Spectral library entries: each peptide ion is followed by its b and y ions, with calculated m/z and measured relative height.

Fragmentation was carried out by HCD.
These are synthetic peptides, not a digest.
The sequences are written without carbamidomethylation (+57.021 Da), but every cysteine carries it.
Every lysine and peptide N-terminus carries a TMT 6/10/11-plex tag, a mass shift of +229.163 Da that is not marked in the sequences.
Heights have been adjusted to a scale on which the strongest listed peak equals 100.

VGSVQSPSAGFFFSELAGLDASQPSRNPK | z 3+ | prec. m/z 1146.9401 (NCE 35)
607.346;100.0 y9(2+)
700.419;93.8 b5
787.451;93.8 b6
572.361;50.0 b4
1099.594;50.0 b10
329.239;43.8 b1
473.328;43.8 y2
927.557;43.8 y6
1213.685;43.8 y9
1246.663;37.5 b11
1328.712;37.5 y10
1042.573;31.2 b9
1498.818;31.2 y12
376.276;25.0 y1
464.282;25.0 y6(2+)
971.536;25.0 b8
1142.648;25.0 y8
1569.855;18.8 y13
386.260;12.5 b2
587.371;12.5 y3
749.912;12.5 y12(2+)
785.431;12.5 y13(2+)
841.973;12.5 y14(2+)
1023.544;12.5 y17(2+)
1326.685;12.5 y23(2+)
1393.731;12.5 b12
1426.724;12.5 b26(2+)
721.402;6.2 y11(2+)
950.010;6.2 y16(2+)
1055.616;6.2 y7
1199.124;6.2 y20(2+)
1234.642;6.2 y21(2+)

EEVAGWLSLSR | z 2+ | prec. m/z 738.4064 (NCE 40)
715.382;100.0 b5
488.255;93.0 b2
175.119;77.0 y1
359.213;56.0 b1
587.324;45.0 b3
658.361;43.0 b4
901.462;39.0 b6
889.489;21.0 y8
462.267;18.0 y4
818.452;17.0 y7
988.557;17.0 y9
262.151;16.0 y2
1117.600;14.0 y10
375.235;11.0 y3
575.351;11.0 y5
445.248;10.0 y8(2+)
1014.546;9.0 b7
761.430;7.0 y6
1101.578;7.0 b8
1301.694;5.0 b10

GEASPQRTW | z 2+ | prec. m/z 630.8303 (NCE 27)
478.262;100.0 b7(2+)
574.303;85.0 b4
528.785;63.0 b8(2+)
845.426;46.0 y7
416.234;41.0 b2
487.271;35.0 b3
799.415;31.0 b6
687.357;30.0 y5
306.145;22.0 y2
774.389;19.0 y6
205.097;14.0 y1
287.192;8.0 b1
974.469;7.0 y8
462.246;5.0 y3

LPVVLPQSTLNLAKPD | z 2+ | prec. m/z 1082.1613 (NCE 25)
967.116;100.0 b14(2+)
343.254;45.5 b1
751.528;45.5 b5
1412.795;27.3 y11
638.444;18.2 b4
911.038;18.2 y15(2+)